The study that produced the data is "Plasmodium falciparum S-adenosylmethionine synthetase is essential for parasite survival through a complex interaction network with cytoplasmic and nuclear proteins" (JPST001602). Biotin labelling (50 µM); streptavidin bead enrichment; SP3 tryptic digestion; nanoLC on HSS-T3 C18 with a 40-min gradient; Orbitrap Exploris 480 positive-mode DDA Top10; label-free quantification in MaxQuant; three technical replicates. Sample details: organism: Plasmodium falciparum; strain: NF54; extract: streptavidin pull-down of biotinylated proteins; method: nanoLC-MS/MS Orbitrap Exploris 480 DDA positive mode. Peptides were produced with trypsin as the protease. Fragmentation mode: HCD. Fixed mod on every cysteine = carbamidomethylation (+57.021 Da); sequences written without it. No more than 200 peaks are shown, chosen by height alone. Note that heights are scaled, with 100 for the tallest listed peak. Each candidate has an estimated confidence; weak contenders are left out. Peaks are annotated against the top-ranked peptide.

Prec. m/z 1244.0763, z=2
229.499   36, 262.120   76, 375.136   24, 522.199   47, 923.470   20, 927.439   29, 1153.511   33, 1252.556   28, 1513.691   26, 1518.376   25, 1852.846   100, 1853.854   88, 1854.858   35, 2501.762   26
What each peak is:
* 1153.511 = y10
* 1252.556 = y11 +V
* 1513.691 = y13 +NF
* 1852.846 = y16 +PLE
* 262.120 = b2 +FN
* 522.199 = b4 +ME
* 375.136 = int. NME
* 1853.854 = y16 13C
* 1854.858 = y16 13C2
Ranking:
1. FNMELPLENFVDDNGEAELYK (confidence 90%)
Calculated monoisotopic mass: 2486.1312 Da
Precursor error: +2.8 ppm
Neutral mass: 2486.138 Da
Residues the ladder does not order: F1-N2, M3-E4, P6-E8, N9-F10, D12-K21